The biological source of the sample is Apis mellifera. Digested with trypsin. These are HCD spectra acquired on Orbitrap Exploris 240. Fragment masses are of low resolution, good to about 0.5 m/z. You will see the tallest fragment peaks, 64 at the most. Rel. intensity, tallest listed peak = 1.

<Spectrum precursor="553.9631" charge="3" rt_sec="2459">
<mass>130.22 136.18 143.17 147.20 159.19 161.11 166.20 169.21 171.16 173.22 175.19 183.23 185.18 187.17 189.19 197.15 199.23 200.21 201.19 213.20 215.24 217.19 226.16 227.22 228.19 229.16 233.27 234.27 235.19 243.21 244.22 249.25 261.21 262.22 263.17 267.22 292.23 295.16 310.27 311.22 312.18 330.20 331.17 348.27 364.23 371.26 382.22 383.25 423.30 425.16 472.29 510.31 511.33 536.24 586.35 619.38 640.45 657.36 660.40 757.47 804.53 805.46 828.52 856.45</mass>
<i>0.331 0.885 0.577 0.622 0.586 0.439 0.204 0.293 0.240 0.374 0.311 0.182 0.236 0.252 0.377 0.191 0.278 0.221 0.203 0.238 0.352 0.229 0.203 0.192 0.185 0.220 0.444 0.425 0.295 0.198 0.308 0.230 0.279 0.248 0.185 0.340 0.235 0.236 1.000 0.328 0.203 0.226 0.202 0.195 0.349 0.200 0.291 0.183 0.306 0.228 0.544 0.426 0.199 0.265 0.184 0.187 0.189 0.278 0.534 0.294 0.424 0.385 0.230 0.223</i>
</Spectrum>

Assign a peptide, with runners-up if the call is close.
STSLRDPVFFSIYK
Match confidence: 0.99

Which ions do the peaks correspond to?
147.20: y1, 310.27: y2, 423.30: y3, 510.31: y4, 657.36: y5, 804.53: y6, 189.19: b2, 660.40: b6, 856.45: b8, 619.38: b11^2+, 292.23: y2-H2O, 640.45: y5-NH3, 171.16: b2-H2O, 371.26: b4-H2O, 161.11: a2, 757.47: b7 or b13^2+, 136.18: imm. Y